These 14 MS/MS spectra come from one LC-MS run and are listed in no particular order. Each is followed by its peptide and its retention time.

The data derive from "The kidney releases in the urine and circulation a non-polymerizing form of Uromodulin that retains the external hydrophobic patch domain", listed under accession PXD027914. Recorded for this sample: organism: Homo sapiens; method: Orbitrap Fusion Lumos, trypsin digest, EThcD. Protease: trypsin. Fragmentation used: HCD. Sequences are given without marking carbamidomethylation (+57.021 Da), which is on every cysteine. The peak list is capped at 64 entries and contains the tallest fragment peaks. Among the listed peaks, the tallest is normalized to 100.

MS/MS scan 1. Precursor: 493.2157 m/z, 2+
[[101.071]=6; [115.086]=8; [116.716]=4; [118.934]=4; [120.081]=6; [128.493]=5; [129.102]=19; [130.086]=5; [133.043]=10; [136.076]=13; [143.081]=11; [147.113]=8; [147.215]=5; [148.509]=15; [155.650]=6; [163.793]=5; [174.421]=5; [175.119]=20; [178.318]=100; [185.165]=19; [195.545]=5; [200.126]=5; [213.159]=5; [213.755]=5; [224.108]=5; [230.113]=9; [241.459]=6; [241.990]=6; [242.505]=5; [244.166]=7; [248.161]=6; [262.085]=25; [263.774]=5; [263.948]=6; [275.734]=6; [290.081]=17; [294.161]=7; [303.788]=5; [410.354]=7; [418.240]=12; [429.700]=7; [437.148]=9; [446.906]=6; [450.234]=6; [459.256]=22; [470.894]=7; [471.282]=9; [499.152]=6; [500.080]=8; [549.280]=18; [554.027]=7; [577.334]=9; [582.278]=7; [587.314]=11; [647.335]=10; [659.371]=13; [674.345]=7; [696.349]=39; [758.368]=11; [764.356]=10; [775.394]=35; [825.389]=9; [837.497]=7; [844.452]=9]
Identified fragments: [(120.081, "Imm-F"), (133.043, "a1"), (175.119, "y1"), (262.085, "a2"), (290.081, "b2"), (418.240, "y3"), (437.148, "b3"), (549.280, "y4"), (696.349, "y5"), (825.389, "y6")]
Proposed peptide: CEFMKDR
Confidence in the match: near certain
Recorded at 11.1 min

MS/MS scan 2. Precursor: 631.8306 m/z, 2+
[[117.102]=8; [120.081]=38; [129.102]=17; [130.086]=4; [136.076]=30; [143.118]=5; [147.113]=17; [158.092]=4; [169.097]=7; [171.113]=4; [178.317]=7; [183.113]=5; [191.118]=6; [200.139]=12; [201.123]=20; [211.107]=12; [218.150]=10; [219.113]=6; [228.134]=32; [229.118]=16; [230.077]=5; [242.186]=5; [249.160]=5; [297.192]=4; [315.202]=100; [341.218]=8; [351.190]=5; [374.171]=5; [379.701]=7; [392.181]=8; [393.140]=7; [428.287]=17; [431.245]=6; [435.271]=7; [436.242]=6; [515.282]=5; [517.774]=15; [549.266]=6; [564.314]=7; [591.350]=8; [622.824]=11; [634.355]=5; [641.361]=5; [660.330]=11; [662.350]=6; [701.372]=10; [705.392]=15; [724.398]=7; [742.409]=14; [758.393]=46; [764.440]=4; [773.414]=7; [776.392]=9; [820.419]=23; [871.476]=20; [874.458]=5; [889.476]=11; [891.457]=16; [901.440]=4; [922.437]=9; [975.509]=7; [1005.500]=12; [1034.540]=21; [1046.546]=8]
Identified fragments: [(120.081, "Imm-F"), (136.076, "Imm-Y"), (201.123, "a2"), (211.107, "b2-H2O"), (229.118, "b2"), (351.190, "y5++"), (374.171, "b3-H2O"), (379.701, "y6++"), (392.181, "b3"), (435.271, "y3"), (436.242, "y7++"), (517.774, "y8++"), (564.314, "y4"), (622.824, "precursor-H2O++"), (701.372, "y5"), (758.393, "y6"), (871.476, "y7"), (1034.540, "y8")]
Proposed peptide: EVYLGHEFRL
Confidence in the match: near certain
Recorded at 75.5 min

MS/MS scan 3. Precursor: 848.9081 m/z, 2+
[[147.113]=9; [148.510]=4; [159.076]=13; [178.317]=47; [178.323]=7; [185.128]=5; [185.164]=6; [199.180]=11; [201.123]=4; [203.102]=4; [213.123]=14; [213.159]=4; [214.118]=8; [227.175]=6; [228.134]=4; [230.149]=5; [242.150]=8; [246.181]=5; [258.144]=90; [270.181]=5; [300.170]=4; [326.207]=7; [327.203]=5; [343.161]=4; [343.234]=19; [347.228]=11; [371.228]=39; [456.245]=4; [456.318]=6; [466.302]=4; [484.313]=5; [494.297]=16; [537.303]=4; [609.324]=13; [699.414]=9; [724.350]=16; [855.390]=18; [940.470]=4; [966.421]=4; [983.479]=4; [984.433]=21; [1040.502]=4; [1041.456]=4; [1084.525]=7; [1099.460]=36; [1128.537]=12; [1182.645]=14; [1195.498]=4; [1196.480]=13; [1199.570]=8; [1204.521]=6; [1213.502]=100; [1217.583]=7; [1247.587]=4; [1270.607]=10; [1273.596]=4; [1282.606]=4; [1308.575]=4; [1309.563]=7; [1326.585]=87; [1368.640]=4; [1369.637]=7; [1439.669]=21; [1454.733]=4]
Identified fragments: [(147.113, "y1"), (159.076, "b2"), (185.164, "int(VI-CO)"), (199.180, "int(IL-CO)"), (201.123, "int(TV)"), (213.159, "int(VI)"), (227.175, "int(IL)"), (228.134, "int(LN)"), (230.149, "a3"), (246.181, "y2"), (258.144, "b3"), (270.181, "int(GVI)"), (343.161, "int(LND)"), (343.234, "a4"), (347.228, "y3"), (371.228, "b4"), (456.245, "int(ILND)"), (456.318, "a5"), (466.302, "b5-H2O"), (484.313, "b5"), (494.297, "y4"), (609.324, "y5"), (724.350, "y6"), (855.390, "y7"), (966.421, "y8-H2O"), (984.433, "y8"), (1099.460, "y9"), (1195.498, "y10-H2O"), (1196.480, "y10-NH3"), (1213.502, "y10"), (1308.575, "y11-H2O"), (1309.563, "y11-NH3"), (1326.585, "y11"), (1439.669, "y12")]
Proposed peptide: TGVILNDEMDDFTVK
Confidence in the match: near certain
Recorded at 104.7 min

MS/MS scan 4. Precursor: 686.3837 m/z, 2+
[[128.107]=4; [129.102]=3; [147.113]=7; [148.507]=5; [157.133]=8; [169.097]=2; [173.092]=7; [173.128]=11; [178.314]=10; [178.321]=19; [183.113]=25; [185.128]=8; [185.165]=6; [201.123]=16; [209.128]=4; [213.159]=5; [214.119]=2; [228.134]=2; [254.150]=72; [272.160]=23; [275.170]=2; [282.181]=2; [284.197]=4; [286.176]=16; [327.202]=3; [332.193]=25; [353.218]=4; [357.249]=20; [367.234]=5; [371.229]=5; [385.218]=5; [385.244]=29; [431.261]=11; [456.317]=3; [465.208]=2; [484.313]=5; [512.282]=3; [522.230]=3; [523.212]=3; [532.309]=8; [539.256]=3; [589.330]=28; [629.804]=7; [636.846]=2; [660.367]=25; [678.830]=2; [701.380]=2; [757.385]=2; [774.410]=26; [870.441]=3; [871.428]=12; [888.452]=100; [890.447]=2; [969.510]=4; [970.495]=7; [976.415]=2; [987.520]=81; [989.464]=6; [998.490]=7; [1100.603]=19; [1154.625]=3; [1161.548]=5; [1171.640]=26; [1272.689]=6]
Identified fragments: [(129.102, "y1-H2O"), (147.113, "y1"), (157.133, "int(AL-CO)"), (173.092, "int(TA)"), (173.128, "a2"), (183.113, "b2-H2O"), (185.128, "int(AL)"), (185.165, "int(LV-CO)"), (201.123, "b2"), (213.159, "int(LV)"), (214.119, "int(VN)"), (254.150, "b3-H2O"), (272.160, "b3"), (275.170, "y2"), (284.197, "int(ALV)"), (286.176, "int(TAL)"), (327.202, "int(LVN)"), (332.193, "y3"), (357.249, "a4"), (367.234, "b4-H2O"), (385.244, "b4"), (431.261, "y4"), (456.317, "a5"), (484.313, "b5"), (532.309, "y5"), (589.330, "y6"), (636.846, "y13++"), (660.367, "y7"), (757.385, "y8-NH3"), (774.410, "y8"), (870.441, "y9-H2O"), (871.428, "y9-NH3"), (888.452, "y9"), (969.510, "y10-H2O"), (970.495, "y10-NH3"), (987.520, "y10"), (1100.603, "y11"), (1154.625, "y12-NH3"), (1171.640, "y12"), (1272.689, "y13")]
Proposed peptide: VTALVNNAGTVGQK
Confidence in the match: near certain
Recorded at 35.5 min

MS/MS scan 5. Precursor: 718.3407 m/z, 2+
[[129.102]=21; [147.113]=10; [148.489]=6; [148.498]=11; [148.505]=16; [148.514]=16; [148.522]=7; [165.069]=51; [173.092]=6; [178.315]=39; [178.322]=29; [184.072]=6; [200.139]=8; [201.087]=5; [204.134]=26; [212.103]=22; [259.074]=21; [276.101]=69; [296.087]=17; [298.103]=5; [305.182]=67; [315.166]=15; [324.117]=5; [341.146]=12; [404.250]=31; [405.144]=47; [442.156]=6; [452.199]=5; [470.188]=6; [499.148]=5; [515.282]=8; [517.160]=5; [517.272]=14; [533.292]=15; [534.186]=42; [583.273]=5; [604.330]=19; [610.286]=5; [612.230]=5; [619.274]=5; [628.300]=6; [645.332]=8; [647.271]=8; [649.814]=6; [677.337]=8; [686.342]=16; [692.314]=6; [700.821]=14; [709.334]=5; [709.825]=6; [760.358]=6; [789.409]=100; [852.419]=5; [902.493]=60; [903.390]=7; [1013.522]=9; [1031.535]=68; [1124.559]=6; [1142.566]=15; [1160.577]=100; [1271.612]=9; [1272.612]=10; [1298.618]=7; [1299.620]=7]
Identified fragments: [(129.102, "y1-H2O"), (147.113, "y1"), (173.092, "int(AE-CO)"), (201.087, "int(AE)"), (204.134, "y2"), (212.103, "b2-CH4SO"), (259.074, "b2-NH3"), (276.101, "b2"), (305.182, "y3"), (341.146, "b3-CH4SO"), (404.250, "y4"), (405.144, "b3"), (470.188, "b4-CH4SO"), (515.282, "y5-H2O"), (517.160, "b4-NH3"), (533.292, "y5"), (534.186, "b4"), (583.273, "b5-CH4SO"), (604.330, "y6"), (619.274, "a5"), (647.271, "b5"), (686.342, "precursor-CH4SO++"), (709.334, "precursor-H2O++"), (709.825, "precursor-NH3++"), (789.409, "y8"), (902.493, "y9"), (903.390, "b8"), (1013.522, "y10-H2O"), (1031.535, "y10"), (1142.566, "y11-H2O"), (1160.577, "y11"), (1271.612, "y12-NH3"), (1272.612, "y12-NH3 M+1")]
Proposed peptide: M[+15.9949]QEELANAEVTGK
Confidence in the match: near certain
Recorded at 31.4 min

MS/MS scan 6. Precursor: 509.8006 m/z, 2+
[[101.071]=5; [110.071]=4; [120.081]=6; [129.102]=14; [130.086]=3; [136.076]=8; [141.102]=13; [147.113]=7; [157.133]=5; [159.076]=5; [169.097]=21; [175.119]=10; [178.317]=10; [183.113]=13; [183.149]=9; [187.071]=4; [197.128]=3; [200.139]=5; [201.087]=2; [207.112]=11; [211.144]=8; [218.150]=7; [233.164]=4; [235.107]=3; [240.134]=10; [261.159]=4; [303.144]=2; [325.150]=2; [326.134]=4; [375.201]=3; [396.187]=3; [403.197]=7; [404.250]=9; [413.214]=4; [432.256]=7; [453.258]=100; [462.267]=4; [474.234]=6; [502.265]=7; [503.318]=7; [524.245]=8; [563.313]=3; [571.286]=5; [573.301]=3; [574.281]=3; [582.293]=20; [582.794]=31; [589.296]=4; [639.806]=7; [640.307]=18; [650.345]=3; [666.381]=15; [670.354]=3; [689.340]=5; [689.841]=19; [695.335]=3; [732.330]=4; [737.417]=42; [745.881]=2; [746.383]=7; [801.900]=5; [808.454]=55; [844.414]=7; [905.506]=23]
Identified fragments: [(129.102, "y1-H2O"), (130.086, "y1-NH3"), (136.076, "Imm-Y"), (141.102, "int(PA-CO)"), (147.113, "y1"), (169.097, "int(PA)"), (183.149, "a2"), (200.139, "y2-H2O"), (207.112, "int(AY-CO)"), (211.144, "b2"), (218.150, "y2"), (235.107, "int(AY)"), (240.134, "int(PAA)"), (403.197, "int(PAAY)"), (404.250, "y4"), (453.258, "y9++"), (502.265, "int(PAAYV)"), (503.318, "y5"), (589.296, "int(PAAYVS)"), (666.381, "y6"), (737.417, "y7"), (808.454, "y8"), (905.506, "y9")]
Proposed peptide: IPAAYVSVAK
Confidence in the match: near certain
Recorded at 45.4 min

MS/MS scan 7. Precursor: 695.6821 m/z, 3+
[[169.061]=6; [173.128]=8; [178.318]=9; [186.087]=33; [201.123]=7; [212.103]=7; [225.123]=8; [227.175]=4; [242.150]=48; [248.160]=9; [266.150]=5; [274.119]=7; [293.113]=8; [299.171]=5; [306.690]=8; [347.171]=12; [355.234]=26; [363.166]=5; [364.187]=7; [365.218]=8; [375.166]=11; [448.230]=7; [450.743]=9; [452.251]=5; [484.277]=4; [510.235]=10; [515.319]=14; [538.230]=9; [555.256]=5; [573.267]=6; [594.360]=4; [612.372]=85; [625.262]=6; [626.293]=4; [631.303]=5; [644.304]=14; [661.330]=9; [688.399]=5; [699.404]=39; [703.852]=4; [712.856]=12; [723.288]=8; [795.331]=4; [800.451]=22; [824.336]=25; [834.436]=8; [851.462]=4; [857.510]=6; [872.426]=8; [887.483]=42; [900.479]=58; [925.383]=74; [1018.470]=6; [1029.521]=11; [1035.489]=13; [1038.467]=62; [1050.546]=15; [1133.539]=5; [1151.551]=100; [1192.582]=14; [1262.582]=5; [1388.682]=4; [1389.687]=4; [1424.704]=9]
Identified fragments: [(169.061, "b2-NH3"), (186.087, "b2"), (201.123, "y4-NH3++"), (212.103, "int(PGG)"), (248.160, "y2"), (266.150, "int(PPA)"), (299.171, "b3"), (306.690, "y6++"), (363.166, "int(GSFA)"), (365.218, "int(PPAV)"), (375.166, "int(PGGY)"), (515.319, "y5"), (538.230, "int(PGGYY)"), (573.267, "b6-NH3"), (594.360, "y6-H2O"), (612.372, "y6"), (625.262, "int(PGGYYS)"), (644.304, "b7-NH3"), (661.330, "b7"), (699.404, "y7"), (703.852, "y14-H2O++"), (712.856, "y14++"), (800.451, "y8"), (872.426, "b10"), (887.483, "y9"), (1018.470, "b11-NH3"), (1035.489, "b11"), (1050.546, "y10"), (1424.704, "y14")]
Proposed peptide: ANIGSFAPGGYYSTSPPAVTK
Confidence in the match: near certain
Recorded at 91.0 min

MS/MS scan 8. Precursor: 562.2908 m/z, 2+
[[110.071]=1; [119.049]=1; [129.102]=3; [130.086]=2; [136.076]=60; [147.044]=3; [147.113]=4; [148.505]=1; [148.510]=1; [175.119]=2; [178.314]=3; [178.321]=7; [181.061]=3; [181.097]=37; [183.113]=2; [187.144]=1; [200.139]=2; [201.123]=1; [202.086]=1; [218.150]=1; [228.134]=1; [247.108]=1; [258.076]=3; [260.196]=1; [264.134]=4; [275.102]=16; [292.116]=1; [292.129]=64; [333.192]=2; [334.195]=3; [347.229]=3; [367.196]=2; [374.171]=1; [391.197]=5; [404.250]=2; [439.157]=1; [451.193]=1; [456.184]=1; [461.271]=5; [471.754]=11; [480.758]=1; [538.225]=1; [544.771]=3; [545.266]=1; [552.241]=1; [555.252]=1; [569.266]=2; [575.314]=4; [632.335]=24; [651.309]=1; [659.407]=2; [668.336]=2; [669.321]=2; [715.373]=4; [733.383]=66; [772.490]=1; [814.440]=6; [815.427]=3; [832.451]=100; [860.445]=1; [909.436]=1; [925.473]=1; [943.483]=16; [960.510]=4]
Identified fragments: [(129.102, "y1-H2O"), (130.086, "y1-NH3"), (136.076, "Imm-Y"), (147.113, "y1"), (183.113, "int(VT-H2O)"), (200.139, "int(QV-CO)"), (201.123, "int(VT)"), (228.134, "int(QV)"), (260.196, "y2"), (264.134, "a2"), (275.102, "b2-NH3"), (292.129, "b2"), (347.229, "y3"), (367.196, "y8++"), (374.171, "b3-NH3"), (391.197, "b3"), (404.250, "y4"), (461.271, "y5"), (471.754, "y10-H2O++"), (480.758, "y10++"), (575.314, "y6"), (632.335, "y7"), (715.373, "y8-H2O"), (733.383, "y8"), (814.440, "y9-H2O"), (815.427, "y9-NH3"), (832.451, "y9"), (943.483, "y10-NH3"), (960.510, "y10")]
Proposed peptide: YQVTGNGGSIK
Confidence in the match: near certain
Recorded at 19.7 min

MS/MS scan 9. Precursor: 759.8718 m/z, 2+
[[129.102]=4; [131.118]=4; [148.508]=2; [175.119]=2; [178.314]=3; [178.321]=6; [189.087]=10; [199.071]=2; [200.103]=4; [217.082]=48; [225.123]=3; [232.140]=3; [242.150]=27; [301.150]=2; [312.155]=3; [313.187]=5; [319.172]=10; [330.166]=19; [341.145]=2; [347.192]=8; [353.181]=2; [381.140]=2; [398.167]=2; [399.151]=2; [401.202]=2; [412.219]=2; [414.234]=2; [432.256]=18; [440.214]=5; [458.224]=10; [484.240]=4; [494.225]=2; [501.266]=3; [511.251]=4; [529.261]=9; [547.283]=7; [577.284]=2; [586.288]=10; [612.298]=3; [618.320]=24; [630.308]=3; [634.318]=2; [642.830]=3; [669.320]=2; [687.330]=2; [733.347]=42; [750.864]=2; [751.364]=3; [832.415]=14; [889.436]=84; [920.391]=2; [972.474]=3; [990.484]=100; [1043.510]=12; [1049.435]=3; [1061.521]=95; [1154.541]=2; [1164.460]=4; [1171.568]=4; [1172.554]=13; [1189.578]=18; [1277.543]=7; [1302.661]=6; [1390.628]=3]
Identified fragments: [(175.119, "y1"), (189.087, "a2"), (199.071, "b2-H2O"), (200.103, "int(QA)"), (217.082, "b2"), (232.140, "y2"), (242.150, "int(LQ)"), (301.150, "int(QAT)"), (312.155, "b3-H2O"), (313.187, "int(LQA)"), (319.172, "y3"), (330.166, "b3"), (414.234, "int(LQAT)"), (432.256, "y4"), (440.214, "b4-H2O"), (458.224, "b4"), (501.266, "a5"), (511.251, "b5-H2O"), (529.261, "b5"), (547.283, "y5"), (586.288, "y12-H2O++"), (612.298, "b6-H2O"), (618.320, "y6"), (630.308, "b6"), (642.830, "y13-H2O++"), (669.320, "b7-H2O"), (687.330, "b7"), (733.347, "y7"), (750.864, "precursor-H2O++"), (751.364, "precursor-NH3++"), (832.415, "y8"), (889.436, "y9"), (990.484, "y10"), (1043.510, "y11-H2O"), (1061.521, "y11"), (1171.568, "y12-H2O"), (1172.554, "y12-NH3"), (1189.578, "y12"), (1302.661, "y13")]
Proposed peptide: SELQATGVDADISGR
Confidence in the match: near certain
Recorded at 57.8 min

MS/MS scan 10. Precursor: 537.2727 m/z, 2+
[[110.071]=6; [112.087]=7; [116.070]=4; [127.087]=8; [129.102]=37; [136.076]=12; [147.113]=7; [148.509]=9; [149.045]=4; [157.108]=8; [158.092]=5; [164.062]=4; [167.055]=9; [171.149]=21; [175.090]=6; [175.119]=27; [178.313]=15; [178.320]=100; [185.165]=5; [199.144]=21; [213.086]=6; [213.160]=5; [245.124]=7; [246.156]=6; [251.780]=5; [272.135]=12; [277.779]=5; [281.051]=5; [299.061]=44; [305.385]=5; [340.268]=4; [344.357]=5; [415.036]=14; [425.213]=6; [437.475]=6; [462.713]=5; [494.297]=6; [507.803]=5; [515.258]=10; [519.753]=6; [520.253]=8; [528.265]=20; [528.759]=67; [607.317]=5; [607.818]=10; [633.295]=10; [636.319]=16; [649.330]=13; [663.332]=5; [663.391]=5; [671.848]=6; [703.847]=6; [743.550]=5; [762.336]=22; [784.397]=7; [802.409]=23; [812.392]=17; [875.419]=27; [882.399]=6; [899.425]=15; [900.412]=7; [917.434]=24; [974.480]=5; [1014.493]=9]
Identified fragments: [(112.087, "Imm-R-NH3"), (136.076, "Imm-Y"), (157.108, "y1-H2O"), (158.092, "y1-NH3"), (175.119, "y1"), (245.124, "y2-NH3"), (272.135, "b2"), (425.213, "y3"), (528.265, "precursor-H2O++"), (528.759, "precursor-NH3++"), (649.330, "b5"), (784.397, "y6-H2O"), (802.409, "y6"), (812.392, "b6"), (882.399, "b7-NH3"), (899.425, "b7"), (900.412, "y7-NH3"), (917.434, "y7")]
Proposed peptide: RDYLTYSR
Confidence in the match: near certain
Recorded at 24.2 min

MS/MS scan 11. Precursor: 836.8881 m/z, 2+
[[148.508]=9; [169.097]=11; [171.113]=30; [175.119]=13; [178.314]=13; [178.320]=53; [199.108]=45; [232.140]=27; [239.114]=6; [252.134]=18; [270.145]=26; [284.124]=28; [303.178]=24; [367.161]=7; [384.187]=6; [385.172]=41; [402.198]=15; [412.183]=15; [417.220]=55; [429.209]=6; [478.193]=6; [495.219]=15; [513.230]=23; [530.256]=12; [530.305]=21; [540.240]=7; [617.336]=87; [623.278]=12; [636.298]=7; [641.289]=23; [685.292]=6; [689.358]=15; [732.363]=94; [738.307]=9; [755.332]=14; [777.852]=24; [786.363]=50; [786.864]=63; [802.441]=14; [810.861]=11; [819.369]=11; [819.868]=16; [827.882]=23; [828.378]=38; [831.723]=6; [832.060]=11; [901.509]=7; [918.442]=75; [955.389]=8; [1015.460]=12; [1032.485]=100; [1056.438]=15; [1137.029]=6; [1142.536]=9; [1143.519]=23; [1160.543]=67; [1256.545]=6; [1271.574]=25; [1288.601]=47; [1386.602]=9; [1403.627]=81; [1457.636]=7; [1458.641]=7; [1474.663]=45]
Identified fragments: [(169.097, "int(PA)"), (171.113, "a2"), (175.119, "y1"), (199.108, "b2"), (232.140, "y2"), (252.134, "b3-H2O"), (270.145, "b3"), (284.124, "int(PAD)"), (303.178, "y3"), (367.161, "b4-H2O"), (385.172, "b4"), (412.183, "int(PADQ)"), (417.220, "y4"), (495.219, "b5-H2O"), (513.230, "b5"), (530.305, "y5"), (540.240, "int(PADQQ)"), (617.336, "y6"), (623.278, "b6-H2O"), (636.298, "y11-NH3++"), (641.289, "b6"), (732.363, "y7"), (738.307, "b7-NH3"), (755.332, "b7"), (777.852, "y14-NH3++"), (786.363, "y14++"), (786.864, "y14++ M+1"), (827.882, "precursor-H2O++"), (828.378, "precursor-NH3++"), (918.442, "y8"), (1015.460, "y9-NH3"), (1032.485, "y9"), (1056.438, "b9"), (1142.536, "y10-H2O"), (1143.519, "y10-NH3"), (1160.543, "y10"), (1256.545, "b11"), (1271.574, "y11-NH3"), (1288.601, "y11"), (1386.602, "y12-NH3"), (1403.627, "y12"), (1457.636, "y13-NH3"), (1458.641, "y13-NH3 M+1"), (1474.663, "y13")]
Proposed peptide: TPADQQNWDSINAGR
Confidence in the match: near certain
Recorded at 54.0 min

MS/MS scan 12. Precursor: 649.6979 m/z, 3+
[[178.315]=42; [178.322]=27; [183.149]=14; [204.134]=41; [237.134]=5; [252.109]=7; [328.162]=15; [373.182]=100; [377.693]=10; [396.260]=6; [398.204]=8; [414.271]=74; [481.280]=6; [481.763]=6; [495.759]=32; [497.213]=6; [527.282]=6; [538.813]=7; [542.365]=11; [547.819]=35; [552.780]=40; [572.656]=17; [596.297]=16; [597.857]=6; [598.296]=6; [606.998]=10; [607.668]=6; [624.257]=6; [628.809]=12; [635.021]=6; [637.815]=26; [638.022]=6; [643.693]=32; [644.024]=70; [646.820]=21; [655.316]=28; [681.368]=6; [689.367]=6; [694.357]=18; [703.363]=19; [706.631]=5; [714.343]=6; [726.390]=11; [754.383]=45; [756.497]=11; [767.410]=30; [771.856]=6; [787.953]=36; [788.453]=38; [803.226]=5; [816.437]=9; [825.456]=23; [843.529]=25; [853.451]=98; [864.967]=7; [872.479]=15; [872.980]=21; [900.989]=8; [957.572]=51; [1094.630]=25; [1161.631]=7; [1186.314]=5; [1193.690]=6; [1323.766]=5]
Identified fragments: [(204.134, "y2"), (237.134, "int(VH)"), (252.109, "int(HN)"), (328.162, "b6++"), (373.182, "b3"), (377.693, "b7++"), (396.260, "y4-H2O"), (414.271, "y4"), (481.280, "int(PQGVV)"), (495.759, "b9++"), (538.813, "y10-H2O++"), (542.365, "y5"), (547.819, "y10++"), (552.780, "b10++"), (596.297, "b11++"), (598.296, "b5"), (637.815, "b12-H2O++"), (643.693, "precursor-H2O+++"), (644.024, "precursor-NH3+++"), (646.820, "b12++"), (655.316, "b6"), (694.357, "b13-H2O++"), (703.363, "b13++"), (726.390, "a7"), (754.383, "b7"), (756.497, "y7"), (767.410, "b14++"), (787.953, "y15++"), (788.453, "y15++ M+1"), (825.456, "a8"), (843.529, "y8"), (853.451, "b8"), (872.479, "b16++"), (872.980, "b16++ M+1"), (900.989, "b17++"), (957.572, "y9"), (1094.630, "y10"), (1193.690, "y11")]
Proposed peptide: RTDPQGVVHNSTLKPIGK
Confidence in the match: near certain
Recorded at 26.2 min

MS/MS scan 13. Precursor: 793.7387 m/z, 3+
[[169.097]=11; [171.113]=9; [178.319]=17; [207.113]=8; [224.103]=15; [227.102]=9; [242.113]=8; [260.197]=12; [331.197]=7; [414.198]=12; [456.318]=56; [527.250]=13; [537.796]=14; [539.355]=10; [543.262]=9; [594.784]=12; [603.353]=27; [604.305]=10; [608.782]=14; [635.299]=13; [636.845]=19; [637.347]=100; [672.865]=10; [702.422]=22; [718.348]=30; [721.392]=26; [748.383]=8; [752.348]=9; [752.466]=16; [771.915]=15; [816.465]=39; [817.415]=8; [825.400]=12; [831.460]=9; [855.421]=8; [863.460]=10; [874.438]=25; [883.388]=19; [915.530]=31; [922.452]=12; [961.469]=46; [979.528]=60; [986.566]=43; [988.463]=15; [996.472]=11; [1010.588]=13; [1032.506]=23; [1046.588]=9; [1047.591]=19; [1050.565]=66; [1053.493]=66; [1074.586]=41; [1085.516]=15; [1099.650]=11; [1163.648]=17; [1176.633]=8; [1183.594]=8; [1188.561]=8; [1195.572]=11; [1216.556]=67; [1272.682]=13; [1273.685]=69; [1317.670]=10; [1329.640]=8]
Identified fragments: [(260.197, "y2"), (456.318, "y4"), (527.250, "b10++"), (539.355, "y5-CH4SO"), (603.353, "y5"), (608.782, "b11++"), (702.422, "y6"), (752.466, "y7-CH4SO"), (816.465, "y7"), (883.388, "b8"), (915.530, "y8-CH4SO"), (979.528, "y8"), (986.566, "y9-CH4SO"), (996.472, "b9"), (1050.565, "y9"), (1053.493, "b10"), (1099.650, "y10-CH4SO"), (1163.648, "y10"), (1188.561, "a11"), (1216.556, "b11"), (1329.640, "b12")]
Proposed peptide: MPHQAGFNLGYIAYNVM[+15.9949]PVIK
Confidence in the match: near certain
Recorded at 120.1 min

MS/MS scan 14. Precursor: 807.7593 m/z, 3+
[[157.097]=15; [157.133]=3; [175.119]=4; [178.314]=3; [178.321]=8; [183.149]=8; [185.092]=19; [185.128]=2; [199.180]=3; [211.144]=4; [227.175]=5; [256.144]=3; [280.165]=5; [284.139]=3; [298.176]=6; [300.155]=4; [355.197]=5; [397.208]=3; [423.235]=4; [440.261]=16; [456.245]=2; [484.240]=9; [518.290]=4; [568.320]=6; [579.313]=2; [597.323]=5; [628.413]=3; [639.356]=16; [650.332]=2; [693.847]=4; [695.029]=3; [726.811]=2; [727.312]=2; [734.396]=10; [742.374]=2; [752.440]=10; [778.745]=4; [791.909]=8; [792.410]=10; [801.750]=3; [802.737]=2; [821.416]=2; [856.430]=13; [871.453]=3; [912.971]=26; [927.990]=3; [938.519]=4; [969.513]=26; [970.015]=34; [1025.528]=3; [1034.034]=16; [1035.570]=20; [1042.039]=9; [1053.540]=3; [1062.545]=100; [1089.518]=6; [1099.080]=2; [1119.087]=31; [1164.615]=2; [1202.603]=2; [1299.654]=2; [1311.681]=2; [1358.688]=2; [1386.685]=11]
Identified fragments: [(157.097, "a2"), (157.133, "int(LA-CO)"), (175.119, "y1"), (183.149, "int(PI-CO)"), (185.092, "b2"), (185.128, "int(LA)"), (199.180, "int(LI-CO)"), (211.144, "int(PI)"), (227.175, "int(LI)"), (256.144, "int(PW-CO)"), (280.165, "b3-H2O"), (284.139, "int(PW)"), (298.176, "b3"), (300.155, "int(IGE)"), (355.197, "b4"), (397.208, "int(PIGE)"), (423.235, "y4-NH3"), (440.261, "y4"), (456.245, "a5"), (484.240, "b5"), (518.290, "y9++"), (568.320, "y5"), (579.313, "b6-H2O"), (597.323, "b6"), (639.356, "y6"), (693.847, "b12++"), (734.396, "y12++"), (742.374, "b13++"), (752.440, "y7"), (778.745, "y20+++"), (791.909, "y13++"), (792.410, "y13++ M+1"), (801.750, "precursor-H2O+++"), (856.430, "y14++"), (912.971, "y15++"), (938.519, "y8"), (969.513, "y16++"), (970.015, "y16++ M+1"), (1025.528, "y17-NH3++"), (1034.034, "y17++"), (1035.570, "y9"), (1053.540, "y18-H2O++"), (1062.545, "y18++"), (1119.087, "y19++"), (1164.615, "y10"), (1311.681, "y11"), (1358.688, "a12"), (1386.685, "b12")]
Proposed peptide: SPIGELIEDRFEPWLAQPPAR
Confidence in the match: near certain
Recorded at 143.6 min